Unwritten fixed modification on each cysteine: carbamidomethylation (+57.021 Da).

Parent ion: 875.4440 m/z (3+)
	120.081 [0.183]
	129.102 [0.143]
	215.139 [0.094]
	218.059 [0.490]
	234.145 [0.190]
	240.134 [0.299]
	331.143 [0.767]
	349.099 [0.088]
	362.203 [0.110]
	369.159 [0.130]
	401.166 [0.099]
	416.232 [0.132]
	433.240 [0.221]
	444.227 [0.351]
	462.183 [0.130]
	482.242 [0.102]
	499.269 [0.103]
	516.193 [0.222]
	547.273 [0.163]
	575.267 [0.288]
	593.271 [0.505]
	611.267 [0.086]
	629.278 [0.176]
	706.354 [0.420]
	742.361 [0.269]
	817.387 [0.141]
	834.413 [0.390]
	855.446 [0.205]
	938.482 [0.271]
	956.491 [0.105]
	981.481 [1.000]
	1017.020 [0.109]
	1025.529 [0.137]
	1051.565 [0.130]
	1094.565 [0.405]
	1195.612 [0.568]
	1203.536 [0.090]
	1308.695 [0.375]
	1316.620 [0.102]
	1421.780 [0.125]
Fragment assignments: 120.08 imm. F | 129.10 y1-H2O | 215.14 int. LT | 218.06 b2 | 234.15 y2 | 331.14 b3 | 362.20 y3 | 401.17 int. PSSE | 416.23 a4 | 433.24 y4 | 444.23 b4 | 482.24 y8-H2O^2 | 516.19 int. PSSED | 547.27 a5 | 575.27 b5 | 593.27 y5 | 629.28 int. PSSEDL | 706.35 y6 | 817.39 y7-NH3 | 834.41 y7 | 981.48 y8 | 1017.02 y18-NH3^2 | 1025.53 y18^2 | 1094.57 y9 | 1195.61 y10 | 1203.54 b11 | 1308.70 y11 | 1316.62 b12 | 1421.78 y12
Candidate: GCLLMPSSEDLLLTLFQLCAQSK
Conf.: almost certain, 99%
PTMs: only the fixed ones
Molecular formula: C114H190N28O36S3
Theoretical neutral mass: 2623.3060 Da
Error: +1.6 ppm
Cleavages seen: 15 of 22
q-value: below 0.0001
From protein: E3 ubiquitin-protein ligase listerin (LTN1, O94822)
Protein positions: 836-858
Protein's organism: Homo sapiens
Residues whose order the peaks leave open: G1-C2, P6-L11, S22-K23

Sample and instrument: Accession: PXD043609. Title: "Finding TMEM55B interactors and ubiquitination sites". Sample from Homo sapiens. The study asks how the lysosomal protein TMEM55B coordinates cellular responses to oxidative stress. GFP-tagged TMEM55B (wild type or the PPXY-motif mutant P66A) was immunoprecipitated from U2OS cells treated with or without sodium arsenite, and the interactors and ubiquitination sites of TMEM55B were identified by mass spectrometry. Recorded for this sample: strain: U2OS; material: cells; genotype: overexpression of TMEM55B-GFP; extract: GFP immunoprecipitation, gel bands. Proteolytic enzyme: trypsin. MS/MS on Orbitrap Fusion Lumos, fragmentation by HCD.